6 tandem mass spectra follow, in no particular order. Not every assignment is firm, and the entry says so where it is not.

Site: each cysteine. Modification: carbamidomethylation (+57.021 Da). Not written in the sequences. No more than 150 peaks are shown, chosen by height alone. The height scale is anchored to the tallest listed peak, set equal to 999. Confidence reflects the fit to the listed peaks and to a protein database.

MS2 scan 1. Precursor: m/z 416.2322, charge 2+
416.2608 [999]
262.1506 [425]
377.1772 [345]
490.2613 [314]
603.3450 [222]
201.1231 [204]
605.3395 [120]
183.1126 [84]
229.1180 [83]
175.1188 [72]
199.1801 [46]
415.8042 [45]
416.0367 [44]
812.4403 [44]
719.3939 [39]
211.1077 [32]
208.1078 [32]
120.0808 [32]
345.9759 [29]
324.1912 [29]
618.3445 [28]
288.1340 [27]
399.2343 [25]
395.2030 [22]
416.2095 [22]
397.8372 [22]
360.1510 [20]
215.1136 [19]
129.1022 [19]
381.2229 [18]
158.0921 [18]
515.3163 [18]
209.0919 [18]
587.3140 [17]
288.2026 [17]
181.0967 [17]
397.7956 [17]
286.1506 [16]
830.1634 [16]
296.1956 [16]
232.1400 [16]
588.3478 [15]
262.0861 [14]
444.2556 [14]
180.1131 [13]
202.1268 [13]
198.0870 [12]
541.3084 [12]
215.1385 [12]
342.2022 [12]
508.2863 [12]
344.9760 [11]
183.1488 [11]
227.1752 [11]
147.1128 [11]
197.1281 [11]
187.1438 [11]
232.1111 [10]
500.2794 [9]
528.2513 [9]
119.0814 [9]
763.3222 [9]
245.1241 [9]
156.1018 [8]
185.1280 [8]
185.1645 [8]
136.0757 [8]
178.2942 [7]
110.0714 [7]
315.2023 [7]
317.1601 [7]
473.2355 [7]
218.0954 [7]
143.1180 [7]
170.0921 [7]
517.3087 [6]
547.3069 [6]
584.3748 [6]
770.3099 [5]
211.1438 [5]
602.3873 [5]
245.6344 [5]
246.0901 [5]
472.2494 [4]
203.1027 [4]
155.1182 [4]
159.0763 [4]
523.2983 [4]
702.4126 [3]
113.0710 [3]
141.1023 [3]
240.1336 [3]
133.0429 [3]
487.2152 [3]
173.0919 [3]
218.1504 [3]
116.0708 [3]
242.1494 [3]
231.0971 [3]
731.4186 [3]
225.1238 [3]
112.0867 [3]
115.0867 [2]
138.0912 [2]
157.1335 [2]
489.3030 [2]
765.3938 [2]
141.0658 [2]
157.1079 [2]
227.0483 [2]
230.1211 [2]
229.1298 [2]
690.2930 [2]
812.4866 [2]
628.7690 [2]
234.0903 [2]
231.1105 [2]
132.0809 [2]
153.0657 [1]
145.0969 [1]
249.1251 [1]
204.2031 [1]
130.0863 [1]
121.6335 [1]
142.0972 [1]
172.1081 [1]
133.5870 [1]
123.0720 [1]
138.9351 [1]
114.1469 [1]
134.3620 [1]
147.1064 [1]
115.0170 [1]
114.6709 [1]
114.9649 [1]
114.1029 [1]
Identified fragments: y1 175.1188; y2 262.1506; y3 377.1772; y4 490.2613; y4^2 245.6344; y5 603.3450; y6 702.4126; b2 229.1180; b3 342.2022; y1-H2O 157.1079; y1-NH3 158.0921; y2-NH3 245.1241; y3-NH3 360.1510; y4-H2O 472.2494; y4-NH3 473.2355; b2-H2O 211.1077; b3-H2O 324.1912; a2 201.1231; internal-II-CO 199.1801; internal-II 227.1752; R-NH3 immonium 112.0867; a2 iso1 202.1268; b2 iso1 230.1211
Top hit: EVIIN[Deamidated]SR (high)

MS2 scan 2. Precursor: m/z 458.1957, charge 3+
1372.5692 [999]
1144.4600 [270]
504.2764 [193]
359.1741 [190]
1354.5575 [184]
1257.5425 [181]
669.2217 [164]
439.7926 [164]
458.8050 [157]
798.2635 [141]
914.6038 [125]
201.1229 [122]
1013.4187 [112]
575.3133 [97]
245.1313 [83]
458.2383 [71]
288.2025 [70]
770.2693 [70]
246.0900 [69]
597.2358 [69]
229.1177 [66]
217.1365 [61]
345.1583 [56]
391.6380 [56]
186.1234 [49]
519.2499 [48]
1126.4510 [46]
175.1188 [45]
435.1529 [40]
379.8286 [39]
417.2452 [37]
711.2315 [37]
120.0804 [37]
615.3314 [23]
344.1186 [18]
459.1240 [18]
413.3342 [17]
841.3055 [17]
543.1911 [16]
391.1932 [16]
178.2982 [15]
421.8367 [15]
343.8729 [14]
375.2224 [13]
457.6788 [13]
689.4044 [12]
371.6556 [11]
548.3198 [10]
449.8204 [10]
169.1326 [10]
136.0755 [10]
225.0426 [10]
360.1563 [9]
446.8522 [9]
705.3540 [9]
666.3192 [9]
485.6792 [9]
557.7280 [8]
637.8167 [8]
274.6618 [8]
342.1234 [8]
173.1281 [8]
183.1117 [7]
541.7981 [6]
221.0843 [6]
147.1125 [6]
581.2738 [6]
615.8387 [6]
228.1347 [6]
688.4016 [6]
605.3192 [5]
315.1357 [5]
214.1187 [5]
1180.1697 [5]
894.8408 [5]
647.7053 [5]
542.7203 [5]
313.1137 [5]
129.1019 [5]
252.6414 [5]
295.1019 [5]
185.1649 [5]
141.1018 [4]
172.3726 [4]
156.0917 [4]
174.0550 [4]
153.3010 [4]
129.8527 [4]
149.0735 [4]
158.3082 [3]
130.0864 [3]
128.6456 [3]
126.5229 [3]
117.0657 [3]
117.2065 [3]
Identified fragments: y1 175.1188; y2 288.2025; y3 417.2452; y4 504.2764; y4^2 252.6414; y5 575.3133; y6^2 371.6556; y9 1013.4187; y10 1144.4600; y11 1257.5425; b2 229.1177; b3 360.1563; b7 798.2635; y10-H2O 1126.4510; a2 201.1229; a7 770.2693; precursor 1372.5692
Top hit: DLMVGDEASELR + a calcium ion in place of two protons (+37.947 Da) (site open) (fairly high)

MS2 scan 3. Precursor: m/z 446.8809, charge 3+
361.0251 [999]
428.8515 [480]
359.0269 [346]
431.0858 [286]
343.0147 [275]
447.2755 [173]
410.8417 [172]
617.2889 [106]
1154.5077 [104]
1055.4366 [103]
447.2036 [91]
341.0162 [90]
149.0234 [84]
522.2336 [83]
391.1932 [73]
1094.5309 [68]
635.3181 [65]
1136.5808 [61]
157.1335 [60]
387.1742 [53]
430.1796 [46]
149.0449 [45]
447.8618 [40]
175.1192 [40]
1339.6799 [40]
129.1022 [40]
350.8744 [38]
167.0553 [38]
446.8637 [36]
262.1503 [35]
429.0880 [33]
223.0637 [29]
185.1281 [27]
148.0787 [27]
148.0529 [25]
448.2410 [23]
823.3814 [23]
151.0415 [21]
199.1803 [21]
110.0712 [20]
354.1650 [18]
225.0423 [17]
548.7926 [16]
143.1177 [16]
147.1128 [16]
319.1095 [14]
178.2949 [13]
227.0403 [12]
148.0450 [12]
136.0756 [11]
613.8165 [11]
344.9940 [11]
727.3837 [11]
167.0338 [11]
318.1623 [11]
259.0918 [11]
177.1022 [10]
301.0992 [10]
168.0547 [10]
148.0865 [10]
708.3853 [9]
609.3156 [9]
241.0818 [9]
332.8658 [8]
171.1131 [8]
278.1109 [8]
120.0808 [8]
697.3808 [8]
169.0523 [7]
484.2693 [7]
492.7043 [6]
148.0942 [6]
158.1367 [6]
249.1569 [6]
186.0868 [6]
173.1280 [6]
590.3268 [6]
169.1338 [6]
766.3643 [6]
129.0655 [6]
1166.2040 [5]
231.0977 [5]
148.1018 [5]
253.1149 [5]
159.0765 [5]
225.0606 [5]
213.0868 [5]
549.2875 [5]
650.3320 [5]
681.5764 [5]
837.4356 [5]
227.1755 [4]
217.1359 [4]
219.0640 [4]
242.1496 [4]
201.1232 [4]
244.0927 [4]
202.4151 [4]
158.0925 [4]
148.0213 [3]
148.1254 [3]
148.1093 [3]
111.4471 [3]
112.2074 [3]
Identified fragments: y1 175.1192; y3 391.1932; y5 617.2889; y8^2 492.7043; y9 1055.4366; y10 1154.5077; b2 185.1281; y1-NH3 158.0925; a2 157.1335; H immonium 110.0712; a2 iso1 158.1367
Top hit: ALVADS[Formyl]HPESER (very low)

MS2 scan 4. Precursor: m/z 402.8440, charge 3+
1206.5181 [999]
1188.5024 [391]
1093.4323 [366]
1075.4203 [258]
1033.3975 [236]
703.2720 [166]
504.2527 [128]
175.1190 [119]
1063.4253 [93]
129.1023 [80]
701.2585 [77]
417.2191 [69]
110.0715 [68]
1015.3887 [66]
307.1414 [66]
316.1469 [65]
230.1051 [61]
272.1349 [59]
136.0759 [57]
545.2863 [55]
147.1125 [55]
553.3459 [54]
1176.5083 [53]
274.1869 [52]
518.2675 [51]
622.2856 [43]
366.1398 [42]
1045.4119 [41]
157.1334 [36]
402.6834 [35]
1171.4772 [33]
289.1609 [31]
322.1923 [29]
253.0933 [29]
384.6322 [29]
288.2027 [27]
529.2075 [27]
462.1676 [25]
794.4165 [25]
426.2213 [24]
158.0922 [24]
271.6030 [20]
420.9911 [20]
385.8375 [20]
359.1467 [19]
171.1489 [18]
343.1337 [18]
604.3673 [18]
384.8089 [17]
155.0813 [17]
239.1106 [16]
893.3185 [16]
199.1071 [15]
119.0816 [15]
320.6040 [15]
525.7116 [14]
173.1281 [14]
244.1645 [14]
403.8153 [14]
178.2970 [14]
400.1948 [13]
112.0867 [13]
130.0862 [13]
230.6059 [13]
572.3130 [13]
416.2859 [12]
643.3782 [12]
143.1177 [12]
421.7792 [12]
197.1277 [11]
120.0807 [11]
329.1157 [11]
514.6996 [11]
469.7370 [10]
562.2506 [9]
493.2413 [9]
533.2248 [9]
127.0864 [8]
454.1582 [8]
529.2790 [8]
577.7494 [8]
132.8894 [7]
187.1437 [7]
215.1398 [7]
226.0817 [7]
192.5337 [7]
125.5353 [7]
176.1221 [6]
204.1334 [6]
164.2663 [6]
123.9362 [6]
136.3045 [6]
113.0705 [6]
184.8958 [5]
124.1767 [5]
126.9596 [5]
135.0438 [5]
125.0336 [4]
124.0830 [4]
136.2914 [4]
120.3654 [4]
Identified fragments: y1 175.1190; y2 289.1609; y3 417.2191; y4 504.2527; y5^2 329.1157; y7^2 462.1676; y9 1093.4323; b6 703.2720; y1-NH3 158.0922; y2-NH3 272.1349; y3-NH3 400.1948; y5-NH3^2 320.6040; y6-H2O^2 384.6322; y9-H2O 1075.4203; b6-H2O^2 343.1337; a2 143.1177; precursor 1206.5181; H immonium 110.0715; R-NH3 immonium 112.0867; y1 iso1 176.1221
Top hit: LGIHEDSQNR, carrying a calcium ion in place of two protons (+37.947 Da) at an undetermined site (fairly high)

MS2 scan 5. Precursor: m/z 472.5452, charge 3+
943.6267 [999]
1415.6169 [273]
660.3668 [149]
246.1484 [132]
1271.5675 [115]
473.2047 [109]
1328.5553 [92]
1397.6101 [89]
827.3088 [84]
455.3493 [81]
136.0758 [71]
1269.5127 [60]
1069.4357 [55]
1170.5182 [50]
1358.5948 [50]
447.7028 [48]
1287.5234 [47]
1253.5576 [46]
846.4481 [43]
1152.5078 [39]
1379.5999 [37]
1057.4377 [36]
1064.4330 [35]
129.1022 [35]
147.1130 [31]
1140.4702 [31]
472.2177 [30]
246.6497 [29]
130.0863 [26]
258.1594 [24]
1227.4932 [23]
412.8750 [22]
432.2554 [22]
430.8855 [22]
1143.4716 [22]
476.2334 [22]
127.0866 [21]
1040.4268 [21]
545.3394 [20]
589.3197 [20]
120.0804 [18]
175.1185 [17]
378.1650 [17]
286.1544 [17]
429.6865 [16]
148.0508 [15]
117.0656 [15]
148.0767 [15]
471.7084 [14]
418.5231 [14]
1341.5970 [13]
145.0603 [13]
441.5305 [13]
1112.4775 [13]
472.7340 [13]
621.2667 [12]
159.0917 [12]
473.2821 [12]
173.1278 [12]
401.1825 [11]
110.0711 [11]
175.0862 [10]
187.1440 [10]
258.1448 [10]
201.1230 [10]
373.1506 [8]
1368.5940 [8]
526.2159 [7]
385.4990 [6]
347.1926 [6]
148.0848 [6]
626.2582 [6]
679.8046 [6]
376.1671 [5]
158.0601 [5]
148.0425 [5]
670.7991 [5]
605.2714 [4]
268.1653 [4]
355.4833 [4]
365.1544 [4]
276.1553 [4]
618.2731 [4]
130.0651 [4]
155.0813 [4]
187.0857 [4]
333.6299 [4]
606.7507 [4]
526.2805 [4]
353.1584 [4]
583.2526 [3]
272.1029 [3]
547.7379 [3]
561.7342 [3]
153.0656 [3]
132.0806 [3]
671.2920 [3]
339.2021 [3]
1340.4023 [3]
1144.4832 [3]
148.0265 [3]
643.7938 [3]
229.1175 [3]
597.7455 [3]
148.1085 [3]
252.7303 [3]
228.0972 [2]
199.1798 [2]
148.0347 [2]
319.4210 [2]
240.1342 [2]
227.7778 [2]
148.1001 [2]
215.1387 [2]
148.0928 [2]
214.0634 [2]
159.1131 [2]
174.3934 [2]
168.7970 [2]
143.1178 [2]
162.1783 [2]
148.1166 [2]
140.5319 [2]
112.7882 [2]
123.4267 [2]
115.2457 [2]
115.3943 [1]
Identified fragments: y1 147.1130; y2 276.1553; y3 347.1926; y4 476.2334; y5 589.3197; y9 1057.4377; y10 1170.5182; y11 1271.5675; y12 1358.5948; y12^2 679.8046; b2 145.0603; b8 827.3088; b10 1069.4357; b11 1140.4702; b12 1269.5127; y1-H2O 129.1022; y1-NH3 130.0863; y2-H2O 258.1448; y5-H2O^2 286.1544; y10-H2O 1152.5078; y11-H2O 1253.5576; y12-H2O^2 670.7991; y12-NH3^2 671.2920; b3-H2O 228.0972; a2 117.0656; a11 1112.4775; precursor 1415.6169
Top hit: GSTLDLSDLEAEK + a calcium ion in place of two protons (+37.947 Da) (site open) (fairly high)

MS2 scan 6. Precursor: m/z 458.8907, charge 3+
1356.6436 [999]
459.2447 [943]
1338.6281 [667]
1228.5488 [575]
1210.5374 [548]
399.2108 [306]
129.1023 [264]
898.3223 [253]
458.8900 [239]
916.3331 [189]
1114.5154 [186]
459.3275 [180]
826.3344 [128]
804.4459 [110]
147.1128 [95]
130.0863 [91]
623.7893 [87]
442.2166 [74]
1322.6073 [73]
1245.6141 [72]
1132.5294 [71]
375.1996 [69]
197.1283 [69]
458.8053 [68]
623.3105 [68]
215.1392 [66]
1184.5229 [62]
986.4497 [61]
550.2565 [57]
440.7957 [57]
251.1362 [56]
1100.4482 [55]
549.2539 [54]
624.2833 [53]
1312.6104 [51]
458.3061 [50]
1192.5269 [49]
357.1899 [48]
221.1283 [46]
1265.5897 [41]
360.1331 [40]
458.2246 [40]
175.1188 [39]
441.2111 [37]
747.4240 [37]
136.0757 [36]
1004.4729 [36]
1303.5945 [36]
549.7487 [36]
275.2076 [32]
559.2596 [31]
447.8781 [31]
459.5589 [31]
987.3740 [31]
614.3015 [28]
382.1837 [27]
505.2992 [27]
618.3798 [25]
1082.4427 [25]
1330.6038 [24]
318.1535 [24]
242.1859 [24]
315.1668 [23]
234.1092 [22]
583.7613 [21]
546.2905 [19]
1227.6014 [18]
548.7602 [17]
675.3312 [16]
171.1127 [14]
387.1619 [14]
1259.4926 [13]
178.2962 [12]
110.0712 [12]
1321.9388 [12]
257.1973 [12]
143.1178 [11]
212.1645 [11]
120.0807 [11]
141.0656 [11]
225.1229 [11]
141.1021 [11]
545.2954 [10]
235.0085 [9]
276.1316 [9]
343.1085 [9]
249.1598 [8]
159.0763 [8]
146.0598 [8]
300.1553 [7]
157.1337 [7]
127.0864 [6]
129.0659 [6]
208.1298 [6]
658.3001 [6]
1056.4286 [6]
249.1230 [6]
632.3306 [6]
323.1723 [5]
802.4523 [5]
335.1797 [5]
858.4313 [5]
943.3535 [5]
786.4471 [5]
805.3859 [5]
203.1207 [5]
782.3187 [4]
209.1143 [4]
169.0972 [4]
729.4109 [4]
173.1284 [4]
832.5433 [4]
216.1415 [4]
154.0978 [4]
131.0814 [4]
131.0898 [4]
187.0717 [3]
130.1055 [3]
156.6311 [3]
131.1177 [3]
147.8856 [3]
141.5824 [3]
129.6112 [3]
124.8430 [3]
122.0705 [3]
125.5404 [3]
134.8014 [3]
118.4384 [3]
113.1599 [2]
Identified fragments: y1 147.1128; y2 275.2076; y8 1004.4729; y9 1132.5294; y10 1245.6141; y10^2 623.3105; b7 916.3331; b8 987.3740; b9 1100.4482; b10 1228.5488; y1-H2O 129.1023; y1-NH3 130.0863; y2-H2O 257.1973; y9-H2O 1114.5154; y10-H2O 1227.6014; y10-H2O^2 614.3015; b2-H2O 225.1229; b7-H2O 898.3223; b9-H2O 1082.4427; b10-H2O 1210.5374; a2 215.1392; precursor^3 458.8900; Y immonium 136.0757; y1-H2O iso1 130.1055; y1-NH3 iso1 131.0898; a2 iso1 216.1415
Top hit: ELQTQYDALKK and a calcium ion in place of two protons (+37.947 Da), position not fixed by the fragments (fairly high)

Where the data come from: Source species: Homo sapiens. Protease: trypsin. The peptides were measured on Orbitrap Fusion Lumos. Charge deconvolution was applied to those fragments whose charge was readable.